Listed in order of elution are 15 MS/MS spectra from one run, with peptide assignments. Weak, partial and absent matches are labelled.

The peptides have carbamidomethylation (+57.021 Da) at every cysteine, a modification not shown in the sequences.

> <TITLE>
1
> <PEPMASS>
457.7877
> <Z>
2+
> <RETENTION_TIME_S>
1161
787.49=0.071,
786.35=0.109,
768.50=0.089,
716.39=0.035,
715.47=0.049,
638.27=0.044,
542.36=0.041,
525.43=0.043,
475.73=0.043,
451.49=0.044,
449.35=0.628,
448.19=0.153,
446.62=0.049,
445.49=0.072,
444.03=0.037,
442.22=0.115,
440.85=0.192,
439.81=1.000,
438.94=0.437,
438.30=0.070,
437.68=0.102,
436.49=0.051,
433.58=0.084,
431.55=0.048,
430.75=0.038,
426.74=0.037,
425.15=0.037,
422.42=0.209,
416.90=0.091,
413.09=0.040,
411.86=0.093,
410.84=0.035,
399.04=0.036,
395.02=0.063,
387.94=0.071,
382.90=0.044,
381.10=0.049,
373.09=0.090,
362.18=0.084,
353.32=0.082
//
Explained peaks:
- 373.09: y3
- 715.47: y6
- 786.35: y7
- 542.36: b5
- 768.50: b7
- 638.27: b6-NH3
- 787.49: y7 iso1
Candidate peptides:
1. KANVELIK | 0.95
Chemical formula: C41H75N11O12
Theoretical neutral mass: 913.5597 Da
Precursor mass error: +1.3 ppm
Bond coverage: 4 of 7
Stretches of unproven order: N3-E5

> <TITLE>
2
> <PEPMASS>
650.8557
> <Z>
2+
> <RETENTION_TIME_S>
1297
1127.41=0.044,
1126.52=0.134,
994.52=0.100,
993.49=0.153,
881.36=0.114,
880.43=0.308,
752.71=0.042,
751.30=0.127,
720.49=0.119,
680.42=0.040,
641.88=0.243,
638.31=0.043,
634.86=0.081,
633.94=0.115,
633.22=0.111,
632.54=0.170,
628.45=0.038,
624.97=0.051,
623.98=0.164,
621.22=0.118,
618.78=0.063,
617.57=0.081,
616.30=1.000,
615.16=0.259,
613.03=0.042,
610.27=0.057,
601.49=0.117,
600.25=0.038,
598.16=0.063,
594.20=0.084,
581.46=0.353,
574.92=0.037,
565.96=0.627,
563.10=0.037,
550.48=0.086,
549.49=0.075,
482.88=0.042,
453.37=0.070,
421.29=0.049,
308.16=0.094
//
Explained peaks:
- 453.37: y3
- 581.46: y4
- 680.42: y5
- 751.30: y6
- 880.43: y7
- 993.49: y8
- 565.96: y9++
- 601.49: y10++
- 308.16: b3
- 421.29: b4
- 550.48: b5
- 621.22: b6
- 720.49: b7
- 1126.52: b10
- 641.88: prec-H2O++
- 881.36: y7 iso1
- 1127.41: b10 iso1
Candidate peptides:
1. VAHLEAVKYDR | 0.99
Chemical formula: C58H93N17O17
Theoretical neutral mass: 1299.6935 Da
Precursor mass error: +2.5 ppm
Bond coverage: 9 of 10
Stretches of unproven order: Y9-D10

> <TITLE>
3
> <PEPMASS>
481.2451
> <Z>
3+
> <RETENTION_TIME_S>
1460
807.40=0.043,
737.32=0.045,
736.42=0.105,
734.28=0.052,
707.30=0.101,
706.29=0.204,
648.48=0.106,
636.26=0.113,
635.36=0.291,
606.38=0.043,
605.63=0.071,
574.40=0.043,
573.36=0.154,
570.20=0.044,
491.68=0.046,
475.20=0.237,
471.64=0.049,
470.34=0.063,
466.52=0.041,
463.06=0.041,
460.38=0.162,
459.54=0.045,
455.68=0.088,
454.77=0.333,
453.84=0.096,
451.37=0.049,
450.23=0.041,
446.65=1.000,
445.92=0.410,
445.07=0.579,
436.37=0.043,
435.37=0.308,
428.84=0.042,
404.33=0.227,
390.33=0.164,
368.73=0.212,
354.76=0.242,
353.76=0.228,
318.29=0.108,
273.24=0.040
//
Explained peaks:
- 635.36: y5
- 318.29: y5++
- 706.29: y6
- 353.76: y6++
- 435.37: y7++
- 460.38: b4
- 573.36: b5
- 736.42: b6
- 368.73: b6++
- 807.40: b7
- 404.33: b7++
- 648.48: b11++
- 574.40: b5 iso1
- 636.26: y5 iso1
- 707.30: y6 iso1
- 737.32: b6 iso1
Candidate peptides:
1. AKEMLYACTNIK | 0.99
Chemical formula: C62H104N16O19S2
Theoretical neutral mass: 1440.7105 Da
Precursor mass error: +2.1 ppm
Bond coverage: 5 of 11
Stretches of unproven order: A1-M4, C8-I11

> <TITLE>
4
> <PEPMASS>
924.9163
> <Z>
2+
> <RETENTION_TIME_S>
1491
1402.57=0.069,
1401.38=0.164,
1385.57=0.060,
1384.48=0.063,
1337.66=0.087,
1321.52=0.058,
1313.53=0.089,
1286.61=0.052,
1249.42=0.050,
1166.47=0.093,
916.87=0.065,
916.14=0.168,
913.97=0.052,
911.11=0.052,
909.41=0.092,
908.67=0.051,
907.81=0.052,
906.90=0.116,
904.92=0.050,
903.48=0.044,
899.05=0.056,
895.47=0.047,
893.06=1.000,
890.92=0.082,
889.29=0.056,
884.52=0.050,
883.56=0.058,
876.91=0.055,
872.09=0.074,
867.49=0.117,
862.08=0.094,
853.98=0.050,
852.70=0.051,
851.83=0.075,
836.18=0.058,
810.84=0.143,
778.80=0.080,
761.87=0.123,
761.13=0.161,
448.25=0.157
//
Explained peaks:
- 448.25: y4
- 1166.47: y10
- 1313.53: y11
- 810.84: y14++
- 867.49: y15++
- 1286.61: b11
- 851.83: b15++
- 916.14: prec-H2O++
Candidate peptides:
1. DIVHAM[Oxidation]YHSSEDGPFK | 0.99
Chemical formula: C81H117N21O27S
Theoretical neutral mass: 1847.8148 Da
Precursor mass error: +1.7 ppm
Bond coverage: 7 of 15
Stretches of unproven order: V3-A5, Y7-E11, G13-F15

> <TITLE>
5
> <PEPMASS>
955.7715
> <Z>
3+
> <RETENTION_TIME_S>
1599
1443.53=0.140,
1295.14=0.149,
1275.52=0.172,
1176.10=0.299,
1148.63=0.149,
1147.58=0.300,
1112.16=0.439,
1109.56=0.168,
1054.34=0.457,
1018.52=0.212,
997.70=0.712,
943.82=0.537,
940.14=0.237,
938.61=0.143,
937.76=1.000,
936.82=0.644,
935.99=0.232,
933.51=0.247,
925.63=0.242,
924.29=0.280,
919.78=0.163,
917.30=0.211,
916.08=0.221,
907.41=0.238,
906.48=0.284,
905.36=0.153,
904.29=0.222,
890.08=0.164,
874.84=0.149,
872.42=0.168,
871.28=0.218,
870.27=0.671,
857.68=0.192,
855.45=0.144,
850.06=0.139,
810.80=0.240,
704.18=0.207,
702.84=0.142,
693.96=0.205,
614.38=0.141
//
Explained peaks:
- 704.18: y6
- 904.29: y8
- 1018.52: y9
- 1147.58: y10
- 1275.52: y11
- 702.84: y12++
- 810.80: y14++
- 997.70: y17++
- 1054.34: y18++
- 924.29: b16++
- 693.96: y12-H2O++
- 905.36: y8 iso1
- 1148.63: y10 iso1
Candidate peptides:
1. EEAGEKDIPFESEEKENAELEEGTR | 0.90
Chemical formula: C119H185N31O51
Theoretical neutral mass: 2864.2836 Da
Precursor mass error: +3.2 ppm
Bond coverage: 9 of 24
Stretches of unproven order: E1-D7, P9-E11, S12-E13, A18-E19, L20-R25

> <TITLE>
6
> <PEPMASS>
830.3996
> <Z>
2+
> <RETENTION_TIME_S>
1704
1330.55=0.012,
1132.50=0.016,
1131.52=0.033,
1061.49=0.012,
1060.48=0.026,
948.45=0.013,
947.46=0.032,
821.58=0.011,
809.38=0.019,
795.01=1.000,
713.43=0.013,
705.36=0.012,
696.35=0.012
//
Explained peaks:
- 795.01: y14++
Candidate peptides:
1. ASGNPVEIDQFEEPK | 0.60

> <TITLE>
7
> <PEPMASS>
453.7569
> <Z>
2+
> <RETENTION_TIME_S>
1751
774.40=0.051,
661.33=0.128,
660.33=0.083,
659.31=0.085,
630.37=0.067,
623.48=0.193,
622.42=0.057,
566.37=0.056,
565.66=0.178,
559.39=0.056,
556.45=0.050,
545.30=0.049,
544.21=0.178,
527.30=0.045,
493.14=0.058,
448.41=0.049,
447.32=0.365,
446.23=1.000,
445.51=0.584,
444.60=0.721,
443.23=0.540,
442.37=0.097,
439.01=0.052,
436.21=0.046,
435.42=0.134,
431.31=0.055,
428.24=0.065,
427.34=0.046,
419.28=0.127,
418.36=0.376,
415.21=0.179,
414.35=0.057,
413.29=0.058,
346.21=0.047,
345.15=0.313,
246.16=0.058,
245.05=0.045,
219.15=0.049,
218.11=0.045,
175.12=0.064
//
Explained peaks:
- 175.12: y1
- 345.15: y3
- 446.23: y4
- 559.39: y5
- 630.37: y6
- 428.24: y4-H2O
- 443.23: b4-H2O
- 544.21: b5-H2O
- 444.60: prec-H2O++
- 447.32: y4 iso1
- 545.30: b5-H2O iso1
Candidate peptides:
1. EFAITGLR | 0.99
Chemical formula: C41H67N11O12
Theoretical neutral mass: 905.4971 Da
Precursor mass error: +2.4 ppm
Bond coverage: 5 of 7
Stretches of unproven order: E1-F2, G6-L7

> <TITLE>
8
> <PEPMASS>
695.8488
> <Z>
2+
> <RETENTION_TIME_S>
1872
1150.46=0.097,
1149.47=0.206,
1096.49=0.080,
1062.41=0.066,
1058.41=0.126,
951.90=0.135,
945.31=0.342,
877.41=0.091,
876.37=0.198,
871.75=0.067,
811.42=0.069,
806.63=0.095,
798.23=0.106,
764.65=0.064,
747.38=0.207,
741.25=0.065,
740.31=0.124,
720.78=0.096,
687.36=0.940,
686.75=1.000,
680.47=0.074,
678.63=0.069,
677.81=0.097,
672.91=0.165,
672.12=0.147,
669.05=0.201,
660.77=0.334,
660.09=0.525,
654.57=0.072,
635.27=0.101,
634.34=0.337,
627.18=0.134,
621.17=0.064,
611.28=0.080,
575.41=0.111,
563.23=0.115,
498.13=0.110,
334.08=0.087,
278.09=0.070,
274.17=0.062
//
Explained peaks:
- 278.09: y2
- 563.23: y5
- 634.34: y6
- 747.38: y7
- 876.37: y8
- 1062.41: y10
- 1149.47: y11
- 575.41: y11++
- 498.13: b5-NH3
- 627.18: b6-NH3
- 740.31: b7-NH3
- 811.42: b8-NH3
- 1096.49: b11-NH3
- 686.75: prec-H2O++
- 635.27: y6 iso1
- 741.25: b7-NH3 iso1
- 877.41: y8 iso1
- 1150.46: y11 iso1
Candidate peptides:
1. QLSGEEIADAVMK | 0.99
Chemical formula: C58H99N15O22S
Theoretical neutral mass: 1389.6810 Da
Precursor mass error: +1.5 ppm
Bond coverage: 7 of 12
Stretches of unproven order: Q1-L2, G4-E5, D9-V11, M12-K13

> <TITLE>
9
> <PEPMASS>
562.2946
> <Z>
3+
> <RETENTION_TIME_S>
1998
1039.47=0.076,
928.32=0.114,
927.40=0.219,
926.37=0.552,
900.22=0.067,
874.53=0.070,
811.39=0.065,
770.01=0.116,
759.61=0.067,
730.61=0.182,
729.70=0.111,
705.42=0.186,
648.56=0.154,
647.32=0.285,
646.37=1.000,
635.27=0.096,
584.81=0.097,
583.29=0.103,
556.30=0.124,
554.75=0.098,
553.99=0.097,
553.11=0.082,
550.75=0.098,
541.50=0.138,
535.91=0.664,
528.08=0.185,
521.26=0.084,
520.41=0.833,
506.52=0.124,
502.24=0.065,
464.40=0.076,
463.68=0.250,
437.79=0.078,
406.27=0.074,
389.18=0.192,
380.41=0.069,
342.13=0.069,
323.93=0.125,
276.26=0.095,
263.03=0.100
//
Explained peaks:
- 389.18: y3
- 646.37: y6
- 323.93: y6++
- 759.61: y7
- 380.41: y7++
- 874.53: y8
- 437.79: y8++
- 550.75: y10++
- 729.70: y14++
- 342.13: b3
- 528.08: b5
- 811.39: b8
- 406.27: b8++
- 926.37: b9
- 463.68: b9++
- 1039.47: b10
- 520.41: b10++
- 705.42: b14++
- 770.01: b15++
- 554.75: b11-H2O++
- 583.29: b12-H2O++
- 556.30: prec-H2O+++
- 647.32: y6 iso1
- 927.40: b9 iso1
Candidate peptides:
1. ILDADGPEDISGILEK | 0.99
Chemical formula: C73H121N17O28
Theoretical neutral mass: 1683.8567 Da
Precursor mass error: +3.1 ppm
Bond coverage: 10 of 15
Stretches of unproven order: A4-D5, P7-E8, S11-I13

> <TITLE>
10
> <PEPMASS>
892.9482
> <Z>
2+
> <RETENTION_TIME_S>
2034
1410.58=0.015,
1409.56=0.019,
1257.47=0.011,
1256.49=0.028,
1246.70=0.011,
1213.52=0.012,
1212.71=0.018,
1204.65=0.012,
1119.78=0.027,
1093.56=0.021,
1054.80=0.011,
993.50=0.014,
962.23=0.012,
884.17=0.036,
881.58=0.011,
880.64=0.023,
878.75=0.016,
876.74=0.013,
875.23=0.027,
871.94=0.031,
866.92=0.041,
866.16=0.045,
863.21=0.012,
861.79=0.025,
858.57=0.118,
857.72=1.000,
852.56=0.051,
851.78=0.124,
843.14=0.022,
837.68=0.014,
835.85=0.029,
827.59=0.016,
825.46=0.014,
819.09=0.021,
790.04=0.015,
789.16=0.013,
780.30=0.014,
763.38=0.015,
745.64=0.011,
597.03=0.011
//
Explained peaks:
- 1093.56: y9
- 1256.49: y10
- 884.17: prec-H2O++
- 1257.47: y10 iso1
Candidate peptides:
1. ITNSLYTNTTHYPFL | 0.90
Chemical formula: C83H121N19O25
Theoretical neutral mass: 1783.8781 Da
Precursor mass error: +2.1 ppm
Bond coverage: 2 of 14
Stretches of unproven order: I1-L5, T7-L15

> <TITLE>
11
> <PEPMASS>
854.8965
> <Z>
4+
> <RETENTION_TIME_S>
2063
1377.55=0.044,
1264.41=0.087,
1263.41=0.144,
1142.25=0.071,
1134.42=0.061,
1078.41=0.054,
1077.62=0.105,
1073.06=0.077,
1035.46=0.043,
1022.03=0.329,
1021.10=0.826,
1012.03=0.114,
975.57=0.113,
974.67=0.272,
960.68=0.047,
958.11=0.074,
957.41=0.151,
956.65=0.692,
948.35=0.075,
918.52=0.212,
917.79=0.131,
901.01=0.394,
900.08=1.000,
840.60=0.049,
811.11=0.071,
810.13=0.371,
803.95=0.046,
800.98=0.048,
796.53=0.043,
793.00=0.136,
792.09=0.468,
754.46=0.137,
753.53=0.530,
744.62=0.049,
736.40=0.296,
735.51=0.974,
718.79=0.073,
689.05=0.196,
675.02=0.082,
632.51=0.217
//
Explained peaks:
- 735.51: y12++
- 792.09: y13++
- 900.08: y15++
- 956.65: y16++
- 1021.10: y17++
- 1077.62: y18++
- 718.79: y18+++
- 1142.25: y19++
- 1035.46: y26+++
- 1073.06: y27+++
- 948.35: b8
- 1134.42: b10
- 1263.41: b11
- 632.51: b11++
- 689.05: b12++
- 753.53: b13++
- 810.13: b14++
- 917.79: b16++
- 974.67: b17++
- 840.60: y14-H2O++
- 1012.03: y17-H2O++
- 800.98: b14-H2O++
- 1264.41: b11 iso1
Candidate peptides:
1. AEIYKDDLGEEIEITDIPDDMKEEAESYR | 0.90
Chemical formula: C146H226N34O58S
Theoretical neutral mass: 3415.5501 Da
Precursor mass error: +2.0 ppm
Bond coverage: 10 of 28
Stretches of unproven order: A1-E2, Y4-L8, G9-E10, T15-D16, P18-R29

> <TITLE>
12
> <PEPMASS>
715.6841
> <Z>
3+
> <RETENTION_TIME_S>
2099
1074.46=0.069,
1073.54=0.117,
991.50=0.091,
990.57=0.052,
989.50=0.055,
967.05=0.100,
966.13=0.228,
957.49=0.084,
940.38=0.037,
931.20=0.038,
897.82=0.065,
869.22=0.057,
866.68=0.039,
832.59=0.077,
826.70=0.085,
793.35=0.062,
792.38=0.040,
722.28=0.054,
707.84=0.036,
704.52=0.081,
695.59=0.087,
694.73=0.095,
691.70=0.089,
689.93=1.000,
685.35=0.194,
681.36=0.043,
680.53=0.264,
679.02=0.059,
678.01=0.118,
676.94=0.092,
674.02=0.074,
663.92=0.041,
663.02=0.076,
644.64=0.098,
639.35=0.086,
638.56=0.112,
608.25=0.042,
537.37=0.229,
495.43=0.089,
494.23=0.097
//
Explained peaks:
- 494.23: y4
- 608.25: y5
- 722.28: y6
- 793.35: y7
- 940.38: y8
- 966.13: y17++
- 989.50: b9
- 676.94: b12++
- 826.70: b15++
Candidate peptides:
1. ITPLCSFAVSEFANNPSYK | 0.90
Chemical formula: C97H145N23O30S
Theoretical neutral mass: 2144.0248 Da
Precursor mass error: +2.6 ppm
Bond coverage: 7 of 18
Stretches of unproven order: I1-T2, P3-V9, S10-E11, P16-K19

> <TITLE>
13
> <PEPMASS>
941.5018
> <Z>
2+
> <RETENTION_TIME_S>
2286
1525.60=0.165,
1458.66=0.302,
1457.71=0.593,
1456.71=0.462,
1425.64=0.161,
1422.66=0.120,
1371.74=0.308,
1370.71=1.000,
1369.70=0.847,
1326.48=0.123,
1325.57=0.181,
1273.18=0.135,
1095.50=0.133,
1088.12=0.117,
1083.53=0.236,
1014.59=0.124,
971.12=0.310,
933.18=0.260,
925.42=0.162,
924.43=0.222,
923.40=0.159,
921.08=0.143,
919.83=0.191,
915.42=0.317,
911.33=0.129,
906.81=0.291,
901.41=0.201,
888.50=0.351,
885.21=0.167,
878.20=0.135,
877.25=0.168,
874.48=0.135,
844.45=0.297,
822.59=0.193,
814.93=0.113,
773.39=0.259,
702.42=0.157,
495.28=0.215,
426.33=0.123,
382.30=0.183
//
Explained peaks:
- 702.42: y6
- 773.39: y7
- 844.45: y8
- 1014.59: y10
- 1369.70: y13
- 1456.71: y14
- 885.21: y18++
- 426.33: b5
- 1422.66: b15
- 495.28: b6-H2O
Candidate peptides:
1. LAGALSPEEAVAALEAVDR | 0.90
Chemical formula: C81H136N22O29
Theoretical neutral mass: 1880.9844 Da
Precursor mass error: +2.5 ppm
Bond coverage: 8 of 18
Stretches of unproven order: A2-L5, P7-E9, A10-V11, L14-E15, A16-R19

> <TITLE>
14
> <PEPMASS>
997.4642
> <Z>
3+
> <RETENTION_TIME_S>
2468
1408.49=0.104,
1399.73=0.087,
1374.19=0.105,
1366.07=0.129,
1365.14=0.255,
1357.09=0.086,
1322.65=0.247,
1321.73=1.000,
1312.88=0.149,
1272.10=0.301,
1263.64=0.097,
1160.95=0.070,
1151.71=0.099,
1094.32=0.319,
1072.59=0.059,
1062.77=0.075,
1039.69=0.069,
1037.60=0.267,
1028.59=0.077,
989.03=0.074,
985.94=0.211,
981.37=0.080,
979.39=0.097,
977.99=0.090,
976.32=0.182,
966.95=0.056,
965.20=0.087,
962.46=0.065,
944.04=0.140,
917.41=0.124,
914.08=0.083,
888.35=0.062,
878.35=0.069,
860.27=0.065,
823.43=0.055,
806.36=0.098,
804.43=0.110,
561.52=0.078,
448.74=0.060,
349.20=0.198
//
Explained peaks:
- 349.20: y3
- 561.52: y5
- 804.43: y7
- 917.41: y8
- 806.36: b14++
- 1037.60: b18++
- 1094.32: b19++
- 1151.71: b20++
- 1272.10: b22++
- 1321.73: b23++
- 1365.14: b24++
- 1408.49: b25++
- 1028.59: b18-H2O++
- 1312.88: b23-H2O++
- 981.37: b17++ or y18-H2O++
Candidate peptides:
1. DTDRDNFM[Oxidation]SAEEALEYGLIDQIVSSR | 0.90
Chemical formula: C125H196N34O49S
Theoretical neutral mass: 2989.3611 Da
Precursor mass error: +3.2 ppm
Bond coverage: 9 of 25
Stretches of unproven order: D1-L14, E15-L18

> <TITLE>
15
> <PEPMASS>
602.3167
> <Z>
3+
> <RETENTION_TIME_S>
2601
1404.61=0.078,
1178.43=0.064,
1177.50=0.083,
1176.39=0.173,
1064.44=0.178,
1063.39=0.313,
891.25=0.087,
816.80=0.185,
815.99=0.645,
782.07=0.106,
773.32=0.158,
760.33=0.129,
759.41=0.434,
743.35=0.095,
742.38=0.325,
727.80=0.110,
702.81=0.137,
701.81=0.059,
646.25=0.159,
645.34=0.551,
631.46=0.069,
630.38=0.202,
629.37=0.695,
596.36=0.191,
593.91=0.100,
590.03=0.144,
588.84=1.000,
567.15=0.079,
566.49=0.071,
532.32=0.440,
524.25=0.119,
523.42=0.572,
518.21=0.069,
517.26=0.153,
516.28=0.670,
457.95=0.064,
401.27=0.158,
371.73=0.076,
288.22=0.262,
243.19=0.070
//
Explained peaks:
- 288.22: y2
- 401.27: y3
- 516.28: y4
- 629.37: y5
- 742.38: y6
- 371.73: y6++
- 457.95: y8++
- 782.07: y14++
- 243.19: b2
- 891.25: b8
- 1063.39: b10
- 532.32: b10++
- 1176.39: b11
- 588.84: b11++
- 645.34: b12++
- 1404.61: b13
- 702.81: b13++
- 759.41: b14++
- 815.99: b15++
- 701.81: y12-H2O++
- 523.42: b10-H2O++
- 773.32: y14-NH3++ or y14-H2O++
- 517.26: y4 iso1
- 630.38: y5 iso1
- 743.35: y6 iso1
- 1064.44: b10 iso1
- 1177.50: b11 iso1
Candidate peptides:
1. LEAADDFETALIDLLR | 0.90
Chemical formula: C80H129N19O28
Theoretical neutral mass: 1803.9254 Da
Precursor mass error: +1.6 ppm
Bond coverage: 8 of 15
Stretches of unproven order: L1-E2, A3-E8, T9-A10

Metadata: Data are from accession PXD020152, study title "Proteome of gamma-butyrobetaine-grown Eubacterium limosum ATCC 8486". The material is from Eubacterium limosum. Experimental condition: strain: ATCC 8486; genome: CP019962.1; material: cells; treatment: gamma-butyrobetaine as growth substrate; dose: 50 mM; medium: defined anaerobic low salt medium. The digest was prepared with trypsin. Spectra were acquired on Orbitrap Fusion. Fragments were measured at unit resolution, so match them within 0.5 m/z.